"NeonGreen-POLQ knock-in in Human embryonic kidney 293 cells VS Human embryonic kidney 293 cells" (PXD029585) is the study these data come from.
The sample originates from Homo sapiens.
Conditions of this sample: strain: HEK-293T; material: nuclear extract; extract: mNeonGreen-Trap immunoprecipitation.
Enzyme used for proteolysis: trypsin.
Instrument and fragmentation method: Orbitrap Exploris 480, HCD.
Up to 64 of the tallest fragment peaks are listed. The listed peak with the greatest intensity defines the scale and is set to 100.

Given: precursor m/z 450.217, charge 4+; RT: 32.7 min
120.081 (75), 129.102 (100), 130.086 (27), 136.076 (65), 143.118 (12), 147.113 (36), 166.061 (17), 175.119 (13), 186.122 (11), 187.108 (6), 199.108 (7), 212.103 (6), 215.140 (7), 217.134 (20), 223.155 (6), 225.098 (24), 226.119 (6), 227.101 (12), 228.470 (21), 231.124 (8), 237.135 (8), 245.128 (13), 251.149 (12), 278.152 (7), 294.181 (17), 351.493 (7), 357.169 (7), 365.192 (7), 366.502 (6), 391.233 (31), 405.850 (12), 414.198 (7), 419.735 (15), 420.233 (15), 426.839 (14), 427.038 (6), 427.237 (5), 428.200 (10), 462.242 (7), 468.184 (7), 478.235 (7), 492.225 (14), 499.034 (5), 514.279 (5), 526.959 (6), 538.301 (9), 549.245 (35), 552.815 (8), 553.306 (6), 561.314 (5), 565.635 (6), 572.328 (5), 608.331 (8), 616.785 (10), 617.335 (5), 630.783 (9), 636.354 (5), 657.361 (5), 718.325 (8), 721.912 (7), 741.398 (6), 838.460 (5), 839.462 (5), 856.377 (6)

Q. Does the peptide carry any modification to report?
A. No modifications to list.

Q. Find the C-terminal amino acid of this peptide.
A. That is lysine (K).

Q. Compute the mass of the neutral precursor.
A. 1796.839 Da; that is (m/z − 1.00728) times 4.

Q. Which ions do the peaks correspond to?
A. 147.113 (y1); 294.181 (y2); 391.233 (y3); 538.301 (y4); 225.098 (b2); 718.325 (b6); 428.200 (b7²⁺); 492.225 (b8²⁺); 549.245 (b9²⁺); 366.502 (b9³⁺); 630.783 (b10²⁺); 129.102 (y1-H2O); 130.086 (y1-NH3); 217.134 (int FP-CO); 237.135 (int HV); 245.128 (int FP); 365.192 (int VHQ); 120.081 (F immonium); 136.076 (Y immonium)

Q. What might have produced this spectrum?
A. SHQEHVHQNYFPFK (prob. 0.99)

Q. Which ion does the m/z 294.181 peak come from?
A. mz=294.181; ion=y2; description=the last 2 residues (FK), charge 1+

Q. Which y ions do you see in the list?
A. y1, y2, y3 and y4.

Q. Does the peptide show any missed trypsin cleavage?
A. No site was missed.